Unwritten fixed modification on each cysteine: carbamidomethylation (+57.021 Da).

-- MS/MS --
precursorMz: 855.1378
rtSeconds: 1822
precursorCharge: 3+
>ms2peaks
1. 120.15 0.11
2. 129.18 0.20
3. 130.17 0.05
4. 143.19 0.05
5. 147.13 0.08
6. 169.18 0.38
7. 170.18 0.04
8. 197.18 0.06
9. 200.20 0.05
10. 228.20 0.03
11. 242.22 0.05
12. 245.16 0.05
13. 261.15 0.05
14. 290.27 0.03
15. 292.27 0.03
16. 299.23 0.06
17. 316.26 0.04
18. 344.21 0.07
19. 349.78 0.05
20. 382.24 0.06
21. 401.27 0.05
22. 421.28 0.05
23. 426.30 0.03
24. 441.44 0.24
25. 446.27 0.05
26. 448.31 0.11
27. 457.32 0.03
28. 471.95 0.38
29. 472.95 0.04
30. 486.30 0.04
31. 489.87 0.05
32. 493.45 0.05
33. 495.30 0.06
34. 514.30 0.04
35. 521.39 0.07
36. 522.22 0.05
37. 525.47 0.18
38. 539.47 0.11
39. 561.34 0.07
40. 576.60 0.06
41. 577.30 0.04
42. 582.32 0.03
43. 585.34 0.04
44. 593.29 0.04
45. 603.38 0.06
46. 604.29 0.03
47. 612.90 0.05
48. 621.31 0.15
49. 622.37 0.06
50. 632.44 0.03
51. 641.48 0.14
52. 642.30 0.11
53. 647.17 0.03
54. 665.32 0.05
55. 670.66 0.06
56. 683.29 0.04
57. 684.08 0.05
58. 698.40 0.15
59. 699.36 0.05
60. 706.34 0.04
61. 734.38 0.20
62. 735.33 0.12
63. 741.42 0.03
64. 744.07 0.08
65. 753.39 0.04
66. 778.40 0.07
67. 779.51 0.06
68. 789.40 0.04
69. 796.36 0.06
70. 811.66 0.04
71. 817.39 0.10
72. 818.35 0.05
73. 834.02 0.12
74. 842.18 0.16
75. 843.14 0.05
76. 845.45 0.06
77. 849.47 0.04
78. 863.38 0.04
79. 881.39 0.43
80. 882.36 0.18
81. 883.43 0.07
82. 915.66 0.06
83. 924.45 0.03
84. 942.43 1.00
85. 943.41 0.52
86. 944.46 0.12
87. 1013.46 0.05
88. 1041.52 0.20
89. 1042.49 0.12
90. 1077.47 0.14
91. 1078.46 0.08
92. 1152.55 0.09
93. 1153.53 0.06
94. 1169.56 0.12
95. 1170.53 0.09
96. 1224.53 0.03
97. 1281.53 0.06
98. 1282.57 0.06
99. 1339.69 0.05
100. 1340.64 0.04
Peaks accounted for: [(120.15, "immonium F"), (147.13, "y1"), (344.21, "y3-NH3"), (421.28, "b3"), (441.44, "b7^2 or y12-H2O^3"), (448.31, "y4"), (471.95, "y8^2"), (539.47, "b9^2"), (561.34, "y5"), (621.31, "b5"), (622.37, "b5 M+1"), (641.48, "b11^2"), (698.40, "y6"), (699.36, "y6 M+1"), (734.38, "b6"), (735.33, "b6 M+1"), (744.07, "y13^2"), (842.18, "y15^2"), (845.45, "y7"), (863.38, "b7-H2O"), (881.39, "b7"), (882.36, "b7 M+1"), (942.43, "y8"), (943.41, "y8 M+1"), (1041.52, "y9"), (1042.49, "y9 M+1"), (1077.47, "b9"), (1078.46, "b9 M+1"), (1152.55, "b20^2 or y10-NH3"), (1169.56, "y10"), (1170.53, "y10 M+1"), (1224.53, "b10"), (1281.53, "b11"), (1339.69, "y12"), (1340.64, "y12 M+1")]
Candidate peptides: {"KYETVIM[Oxidation]PVFGIQVPFHISTIK": "99%"}
Elemental formula: C122H191N27O31S
Theoretical neutral mass: 2562.3920 Da
Mass error: -0.2 ppm
Share of listed intensity explained: 58%
Cleavages seen: 15 of 21
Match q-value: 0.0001
Measured neutral mass: 2562.392 Da

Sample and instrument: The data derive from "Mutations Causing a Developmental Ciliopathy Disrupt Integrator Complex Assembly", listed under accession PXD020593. The study's record names Drosophila melanogaster and Homo sapiens. Sample conditions: strain: S2. For digestion, trypsin was used. Acquisition was done on Orbitrap Fusion. Fragments were measured at unit resolution, so match them within 0.5 m/z.